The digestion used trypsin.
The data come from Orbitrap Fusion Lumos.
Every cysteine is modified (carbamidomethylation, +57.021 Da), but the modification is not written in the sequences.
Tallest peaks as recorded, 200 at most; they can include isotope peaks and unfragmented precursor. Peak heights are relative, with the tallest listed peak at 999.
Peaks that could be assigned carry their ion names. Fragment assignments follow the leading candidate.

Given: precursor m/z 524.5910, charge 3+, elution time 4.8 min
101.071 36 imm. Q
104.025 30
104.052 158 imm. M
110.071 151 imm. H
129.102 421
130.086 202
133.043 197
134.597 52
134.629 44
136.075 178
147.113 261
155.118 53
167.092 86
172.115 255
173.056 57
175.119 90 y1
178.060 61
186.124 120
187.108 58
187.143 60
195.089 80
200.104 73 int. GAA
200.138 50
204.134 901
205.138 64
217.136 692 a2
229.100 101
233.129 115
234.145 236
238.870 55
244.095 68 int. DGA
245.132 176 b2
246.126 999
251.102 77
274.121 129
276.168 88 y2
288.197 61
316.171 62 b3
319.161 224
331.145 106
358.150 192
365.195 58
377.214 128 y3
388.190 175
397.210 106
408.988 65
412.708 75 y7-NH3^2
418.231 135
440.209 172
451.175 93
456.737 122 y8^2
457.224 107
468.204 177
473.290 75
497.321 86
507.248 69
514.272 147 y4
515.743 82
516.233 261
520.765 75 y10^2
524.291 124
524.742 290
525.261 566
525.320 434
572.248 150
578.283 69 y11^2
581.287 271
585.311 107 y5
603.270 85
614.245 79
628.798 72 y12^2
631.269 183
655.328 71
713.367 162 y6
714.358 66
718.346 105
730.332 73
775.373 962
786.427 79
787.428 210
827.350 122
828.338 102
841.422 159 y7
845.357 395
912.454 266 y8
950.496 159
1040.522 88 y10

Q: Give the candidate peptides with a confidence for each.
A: MLATDGAAQQAHTTR
Est. probability: 0.99

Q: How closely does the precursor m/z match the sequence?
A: The m/z calculates to 524.5913, so the error is -0.6 ppm.

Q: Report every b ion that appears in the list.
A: b2 and b3.

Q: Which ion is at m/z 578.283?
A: It is y11^2 at m/z 578.283: the last 11 residues (DGAAQQAHTTR), charge 2+.

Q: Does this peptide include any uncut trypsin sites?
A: No.